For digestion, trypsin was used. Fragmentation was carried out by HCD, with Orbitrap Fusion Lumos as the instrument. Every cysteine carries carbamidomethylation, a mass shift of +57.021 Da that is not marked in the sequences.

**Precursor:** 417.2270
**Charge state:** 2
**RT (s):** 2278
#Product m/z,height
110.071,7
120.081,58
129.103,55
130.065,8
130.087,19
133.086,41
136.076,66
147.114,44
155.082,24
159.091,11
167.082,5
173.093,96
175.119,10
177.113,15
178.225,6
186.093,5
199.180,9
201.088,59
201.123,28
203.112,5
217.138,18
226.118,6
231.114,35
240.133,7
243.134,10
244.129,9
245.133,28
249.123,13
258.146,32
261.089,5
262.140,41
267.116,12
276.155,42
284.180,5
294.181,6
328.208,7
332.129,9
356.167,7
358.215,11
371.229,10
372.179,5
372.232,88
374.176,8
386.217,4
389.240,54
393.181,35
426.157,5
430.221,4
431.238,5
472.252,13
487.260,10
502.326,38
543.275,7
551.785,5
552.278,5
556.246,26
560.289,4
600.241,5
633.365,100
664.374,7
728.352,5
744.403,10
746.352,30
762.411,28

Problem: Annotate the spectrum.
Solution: y1 +K (147.114), y2 +E (276.155), y3 +I (389.240), y4 +I (502.326), y5 +M (633.365), y6 +E (762.411), b2 +AE (201.088), b3 +M (332.129), y1-H2O (129.103), y1-NH3 (130.087), y2-H2O (258.146), y3-H2O (371.229), y6-H2O (744.403), a2 (173.093), EMI-H2O internal (356.167), MII internal (358.215), EMI internal (374.176), EMII internal (487.260)

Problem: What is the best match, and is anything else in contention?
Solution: AEMIIEK
ID confidence: 99%
Other contenders: none found

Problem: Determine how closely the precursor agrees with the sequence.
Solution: The theoretical value, m/z 417.2255, yields a relative error of +3.6 ppm.